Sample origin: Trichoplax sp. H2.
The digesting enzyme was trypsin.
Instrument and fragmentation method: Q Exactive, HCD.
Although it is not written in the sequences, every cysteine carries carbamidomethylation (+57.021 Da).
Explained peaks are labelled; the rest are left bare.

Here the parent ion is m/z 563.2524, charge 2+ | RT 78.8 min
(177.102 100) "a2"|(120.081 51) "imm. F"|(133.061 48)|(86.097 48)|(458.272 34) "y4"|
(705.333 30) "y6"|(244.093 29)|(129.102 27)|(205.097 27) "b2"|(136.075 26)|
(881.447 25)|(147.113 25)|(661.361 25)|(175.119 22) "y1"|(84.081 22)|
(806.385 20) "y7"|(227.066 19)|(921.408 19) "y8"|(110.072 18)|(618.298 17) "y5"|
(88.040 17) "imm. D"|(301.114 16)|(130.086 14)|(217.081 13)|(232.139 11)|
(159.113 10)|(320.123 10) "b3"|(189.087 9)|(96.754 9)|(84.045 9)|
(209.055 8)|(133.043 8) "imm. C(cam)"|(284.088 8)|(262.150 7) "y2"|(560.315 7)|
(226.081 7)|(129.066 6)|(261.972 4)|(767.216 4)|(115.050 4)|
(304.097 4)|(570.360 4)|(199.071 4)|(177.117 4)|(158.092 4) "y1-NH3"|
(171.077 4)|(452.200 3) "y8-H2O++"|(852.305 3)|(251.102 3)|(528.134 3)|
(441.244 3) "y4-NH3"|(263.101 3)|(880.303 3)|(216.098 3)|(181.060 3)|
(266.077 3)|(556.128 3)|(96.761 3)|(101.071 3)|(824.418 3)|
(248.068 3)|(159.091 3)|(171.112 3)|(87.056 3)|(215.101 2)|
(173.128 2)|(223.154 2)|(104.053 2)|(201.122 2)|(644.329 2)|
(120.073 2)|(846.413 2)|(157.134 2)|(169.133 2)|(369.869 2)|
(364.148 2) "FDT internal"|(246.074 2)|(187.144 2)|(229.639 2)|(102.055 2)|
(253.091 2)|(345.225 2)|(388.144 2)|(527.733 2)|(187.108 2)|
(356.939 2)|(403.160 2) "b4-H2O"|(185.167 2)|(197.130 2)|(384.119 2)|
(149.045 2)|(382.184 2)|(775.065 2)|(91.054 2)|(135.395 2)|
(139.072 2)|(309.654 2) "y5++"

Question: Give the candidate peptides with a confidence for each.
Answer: GFDTSCPVSR [99%]
Likely also present: DQGYTNTLGR, 2+, precursor 562.77. Ions: y2 (232.139); b2 (244.093); b3 (301.114); y3 (345.225); y5 (560.315); y6 (661.361); y8 (881.447)